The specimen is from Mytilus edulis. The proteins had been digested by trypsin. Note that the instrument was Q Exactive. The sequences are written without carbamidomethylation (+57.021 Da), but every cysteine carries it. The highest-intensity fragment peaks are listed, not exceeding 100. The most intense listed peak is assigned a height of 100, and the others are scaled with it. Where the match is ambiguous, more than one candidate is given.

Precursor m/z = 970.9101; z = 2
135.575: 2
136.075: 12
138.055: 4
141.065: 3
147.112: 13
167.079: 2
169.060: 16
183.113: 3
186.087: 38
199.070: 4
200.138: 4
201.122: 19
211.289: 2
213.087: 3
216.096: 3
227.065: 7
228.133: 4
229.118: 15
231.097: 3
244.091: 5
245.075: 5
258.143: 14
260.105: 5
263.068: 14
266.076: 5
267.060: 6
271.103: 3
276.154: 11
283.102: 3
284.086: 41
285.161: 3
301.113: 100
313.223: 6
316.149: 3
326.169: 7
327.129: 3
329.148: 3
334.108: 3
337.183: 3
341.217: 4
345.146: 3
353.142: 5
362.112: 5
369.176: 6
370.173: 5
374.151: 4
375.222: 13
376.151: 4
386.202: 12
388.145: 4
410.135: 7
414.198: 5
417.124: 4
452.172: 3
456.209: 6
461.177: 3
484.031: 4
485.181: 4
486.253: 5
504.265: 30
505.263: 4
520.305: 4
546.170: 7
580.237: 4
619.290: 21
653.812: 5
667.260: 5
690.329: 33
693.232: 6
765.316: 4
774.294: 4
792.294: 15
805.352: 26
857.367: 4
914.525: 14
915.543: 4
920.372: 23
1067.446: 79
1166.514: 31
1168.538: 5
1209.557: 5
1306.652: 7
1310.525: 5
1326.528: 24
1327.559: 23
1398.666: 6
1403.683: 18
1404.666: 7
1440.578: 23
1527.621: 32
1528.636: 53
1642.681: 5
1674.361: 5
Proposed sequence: GQDISNCVFDDADEVEK
Estimated probability: 99%
Mods: only the fixed ones
Molecular formula: C79H121N21O34S
Theoretical neutral mass: 1939.8106 Da
Share of listed intensity explained: 67%
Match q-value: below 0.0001
Protein: CLIC2 (MEDL_67841, A0A8S3VMX2)
Protein's organism: Mytilus edulis
Precursor neutral mass: 1939.806 Da
Order not shown by the fragments: G1-Q2, N6-C7
Fragment ions:
| m/z | ion |
|---|---|
| 147.112 | y1 |
| 169.060 | b2-NH3 |
| 183.113 | internal-IS-H2O |
| 186.087 | b2 |
| 201.122 | internal-IS |
| 216.096 | internal-QD-CO |
| 227.065 | internal-DE-H2O |
| 229.118 | internal-DI |
| 244.091 | internal-QD |
| 245.075 | internal-DE |
| 258.143 | y2-H2O |
| 260.105 | internal-CV |
| 276.154 | y2 |
| 283.102 | b3-H2O |
| 284.086 | b3-NH3 |
| 301.113 | b3 |
| 316.149 | internal-DIS |
| 362.112 | internal-SNC |
| 374.151 | internal-NCV |
| 375.222 | y3 |
| 386.202 | a4 |
| 414.198 | b4 |
| 417.124 | internal-DDAD |
| 461.177 | internal-SNCV |
| 486.253 | y4-H2O |
| 504.265 | y4 |
| 619.290 | y5 |
| 690.329 | y6 |
| 805.352 | y7 |
| 920.372 | y8 |
| 1067.446 | y9 |
| 1166.514 | y10 |
| 1440.578 | y12 |
| 1527.621 | y13 |
| 1528.636 | y13 iso1 |